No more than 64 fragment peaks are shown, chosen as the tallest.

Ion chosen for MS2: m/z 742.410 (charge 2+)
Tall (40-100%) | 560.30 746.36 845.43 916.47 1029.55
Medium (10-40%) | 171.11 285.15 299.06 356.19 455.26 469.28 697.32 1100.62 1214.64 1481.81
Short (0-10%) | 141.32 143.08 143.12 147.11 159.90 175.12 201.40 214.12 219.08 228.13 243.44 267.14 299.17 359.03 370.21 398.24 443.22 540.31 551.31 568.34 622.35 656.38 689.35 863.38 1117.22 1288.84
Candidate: VAVNALAVGEPGTASK, high, 99%
Modified residues: none
Molecular formula: C64H110N18O22
Bonds covered: 9 of 15
From protein: E1A-binding protein p400 (EP400, Q96L91)
Species: Homo sapiens
Observed mass: 1482.805 Da
Annotated peaks: y1 +K at 147.11; y6 at 560.30; y7 +E at 689.35; y8 +G at 746.36; y9 +V at 845.43; y10 +A at 916.47; y11 +L at 1029.55; y13 +NA at 1214.64; b2 +VA at 171.11; b5 +VNA at 455.26; b6 +L at 568.34; b6-17 at 551.31; b7-17 at 622.35; a2 at 143.12; AVG internal at 228.13; AVN internal at 285.15; NAL internal at 299.17; AVNA internal at 356.19; VNAL internal at 398.24

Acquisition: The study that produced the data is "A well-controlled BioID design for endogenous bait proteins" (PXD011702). Sample source (organism): Homo sapiens. The sample: strain: HCT116; material: cells; treatment: doxorubicin and biotin; dose: doxorubicin 1 µM; biotin 50 µM; time: 24 h; medium: McCoy's 5A with dialyzed FBS; extract: streptavidin enrichment of biotinylated proteins. Cleavage enzyme: trypsin. Which instrument? Q Exactive. Peaks come from MaxQuant's processed lists, in which most multiply charged fragments are given as 1+.